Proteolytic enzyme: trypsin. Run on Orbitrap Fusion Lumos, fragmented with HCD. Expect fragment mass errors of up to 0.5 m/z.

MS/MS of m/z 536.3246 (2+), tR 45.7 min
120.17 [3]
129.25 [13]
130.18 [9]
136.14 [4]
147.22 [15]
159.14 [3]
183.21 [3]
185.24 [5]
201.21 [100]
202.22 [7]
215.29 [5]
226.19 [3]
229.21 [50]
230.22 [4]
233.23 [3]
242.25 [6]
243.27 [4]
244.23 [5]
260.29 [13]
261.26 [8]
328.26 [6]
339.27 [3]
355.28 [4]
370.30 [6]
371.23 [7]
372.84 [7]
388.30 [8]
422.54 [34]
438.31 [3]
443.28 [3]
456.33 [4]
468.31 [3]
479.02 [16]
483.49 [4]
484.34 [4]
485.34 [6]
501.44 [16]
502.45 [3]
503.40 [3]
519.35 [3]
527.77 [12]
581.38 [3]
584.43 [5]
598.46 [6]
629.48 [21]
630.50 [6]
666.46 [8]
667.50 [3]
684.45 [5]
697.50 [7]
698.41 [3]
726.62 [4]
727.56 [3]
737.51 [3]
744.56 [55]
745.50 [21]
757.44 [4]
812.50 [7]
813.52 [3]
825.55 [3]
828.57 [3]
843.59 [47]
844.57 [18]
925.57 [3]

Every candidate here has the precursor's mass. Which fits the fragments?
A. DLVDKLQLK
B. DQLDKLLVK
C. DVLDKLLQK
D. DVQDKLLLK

The answer is DLVDKLQLK, option A. Count of matched b and y ions: 16 for A, 5 for B, 12 for C and 8 for D.

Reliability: 99%
Peak identities: y1 at 147.22, y2 at 260.29, y3 at 388.30, y4 at 501.44, y5 at 629.48, y6 at 744.56, y6++ at 372.84, y7 at 843.59, y7++ at 422.54, y8++ at 479.02, b2 at 229.21, b3 at 328.26, b4 at 443.28, b6 at 684.45, b7 at 812.50, b8 at 925.57, y1-H2O at 129.25, y2-H2O at 242.25, y3-H2O at 370.30, y4-NH3 at 484.34, y6-H2O at 726.62, y7-H2O at 825.55, b6-H2O at 666.46, a2 at 201.21, y4 iso1 at 502.45, y5 iso1 at 630.50, y6 iso1 at 745.50, b7 iso1 at 813.52, y7 iso1 at 844.57